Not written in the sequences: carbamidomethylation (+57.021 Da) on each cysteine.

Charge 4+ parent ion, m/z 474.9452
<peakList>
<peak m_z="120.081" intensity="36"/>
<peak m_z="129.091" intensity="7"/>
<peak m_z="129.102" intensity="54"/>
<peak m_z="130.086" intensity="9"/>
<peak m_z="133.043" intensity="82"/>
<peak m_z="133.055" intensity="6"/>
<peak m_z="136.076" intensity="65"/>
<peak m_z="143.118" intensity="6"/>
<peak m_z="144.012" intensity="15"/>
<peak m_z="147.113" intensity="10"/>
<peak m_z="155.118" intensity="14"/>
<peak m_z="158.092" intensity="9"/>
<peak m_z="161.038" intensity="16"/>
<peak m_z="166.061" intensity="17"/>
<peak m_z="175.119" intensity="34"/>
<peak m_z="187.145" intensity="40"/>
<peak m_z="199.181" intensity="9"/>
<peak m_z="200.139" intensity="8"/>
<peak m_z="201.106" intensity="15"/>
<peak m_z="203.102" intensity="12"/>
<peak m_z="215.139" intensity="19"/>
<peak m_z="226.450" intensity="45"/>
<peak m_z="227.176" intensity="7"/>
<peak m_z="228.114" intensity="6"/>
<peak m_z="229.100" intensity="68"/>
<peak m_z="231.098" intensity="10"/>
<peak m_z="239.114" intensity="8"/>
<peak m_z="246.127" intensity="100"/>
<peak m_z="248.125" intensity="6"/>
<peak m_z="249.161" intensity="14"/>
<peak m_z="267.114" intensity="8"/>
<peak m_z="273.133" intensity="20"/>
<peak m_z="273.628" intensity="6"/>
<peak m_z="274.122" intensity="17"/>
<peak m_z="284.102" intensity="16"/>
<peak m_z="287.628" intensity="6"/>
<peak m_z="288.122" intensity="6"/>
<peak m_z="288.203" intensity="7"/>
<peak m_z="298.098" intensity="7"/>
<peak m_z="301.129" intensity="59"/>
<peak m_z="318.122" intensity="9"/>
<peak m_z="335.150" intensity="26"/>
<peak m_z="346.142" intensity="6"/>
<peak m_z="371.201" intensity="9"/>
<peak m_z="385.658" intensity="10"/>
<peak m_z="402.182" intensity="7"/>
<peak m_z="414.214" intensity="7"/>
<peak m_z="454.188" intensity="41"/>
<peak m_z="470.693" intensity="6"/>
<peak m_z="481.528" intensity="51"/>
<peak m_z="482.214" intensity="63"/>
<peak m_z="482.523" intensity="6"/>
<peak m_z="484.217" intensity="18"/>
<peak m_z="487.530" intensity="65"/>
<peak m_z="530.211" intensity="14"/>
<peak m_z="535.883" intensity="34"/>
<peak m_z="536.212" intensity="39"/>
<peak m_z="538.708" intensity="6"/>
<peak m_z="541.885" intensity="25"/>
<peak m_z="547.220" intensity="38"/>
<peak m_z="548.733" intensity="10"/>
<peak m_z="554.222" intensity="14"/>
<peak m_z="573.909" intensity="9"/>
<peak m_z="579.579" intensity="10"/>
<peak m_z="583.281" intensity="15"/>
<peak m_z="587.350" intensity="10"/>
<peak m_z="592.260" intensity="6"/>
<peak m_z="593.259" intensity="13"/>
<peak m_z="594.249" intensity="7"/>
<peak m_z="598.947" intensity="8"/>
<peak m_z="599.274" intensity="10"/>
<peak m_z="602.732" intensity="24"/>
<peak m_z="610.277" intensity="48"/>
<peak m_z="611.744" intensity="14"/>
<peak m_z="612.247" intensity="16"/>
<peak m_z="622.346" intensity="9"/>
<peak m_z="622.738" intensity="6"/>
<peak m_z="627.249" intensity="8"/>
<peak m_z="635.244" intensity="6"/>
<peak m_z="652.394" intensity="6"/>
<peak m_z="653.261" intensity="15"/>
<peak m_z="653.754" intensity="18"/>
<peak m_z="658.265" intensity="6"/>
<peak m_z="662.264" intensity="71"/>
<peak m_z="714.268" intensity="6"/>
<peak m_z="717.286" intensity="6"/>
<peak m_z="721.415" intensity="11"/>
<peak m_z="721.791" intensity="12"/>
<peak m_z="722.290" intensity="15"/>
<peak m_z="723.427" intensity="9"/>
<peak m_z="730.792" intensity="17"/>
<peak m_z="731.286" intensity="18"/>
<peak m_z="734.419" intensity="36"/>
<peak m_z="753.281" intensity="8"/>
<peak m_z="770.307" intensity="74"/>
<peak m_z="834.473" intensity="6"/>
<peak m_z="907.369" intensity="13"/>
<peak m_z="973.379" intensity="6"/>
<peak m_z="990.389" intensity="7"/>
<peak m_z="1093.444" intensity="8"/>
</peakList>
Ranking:
  CLYHTEGEHCQFCR [very high, 99%]
Mods: only the fixed ones; Elemental formula: C78H113N25O25S3; Calculated monoisotopic mass: 1895.7502 Da; Explained intensity: 58%; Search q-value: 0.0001; Taxon: Homo sapiens; Residues whose order the peaks leave open: none
Peak annotations: 120.081 is Imm-F, 133.043 is a_1+, 136.076 is Imm-Y, 158.092 is y_1-NH3+, 175.119 is y_1+, 203.102 is internal TE-CO, 231.098 is internal TE, 239.114 is internal HT, 246.127 is a_2+, 273.133 is internal YH-CO, 274.122 is b_2+, 287.628 is b_4++, 298.098 is internal HC, 301.129 is internal YH, 318.122 is y_2-NH3+, 335.150 is y_2+, 346.142 is y_7+++, 385.658 is y_5++, 414.214 is internal LYH, 454.188 is y_6++, 470.693 is p-NH3++++, 482.214 is y_3+, 487.530 is y_11+++, 538.708 is y_8-NH3++, 541.885 is y_12+++, 547.220 is y_8++, 579.579 is y_13+++, 593.259 is y_4-NH3+, 602.732 is y_9-H2O++, 610.277 is y_4+, 611.744 is y_9++, 612.247 is y_9++ 13C, 635.244 is b_10-H2O++, 653.261 is y_10-H2O++, 653.754 is y_10-NH3++, 662.264 is y_10++, 721.791 is y_11-H2O++, 722.290 is y_11-NH3++, 730.792 is y_11++, 753.281 is y_5-NH3+, 770.307 is y_5+, 907.369 is y_6+, 990.389 is b_8+, 1093.444 is y_8+

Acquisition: The sample was taken from Homo sapiens. Experimental condition: material: decellularized placental extracellular matrix. Proteolysis was carried out with trypsin. The spectra were recorded on Orbitrap Exploris 480.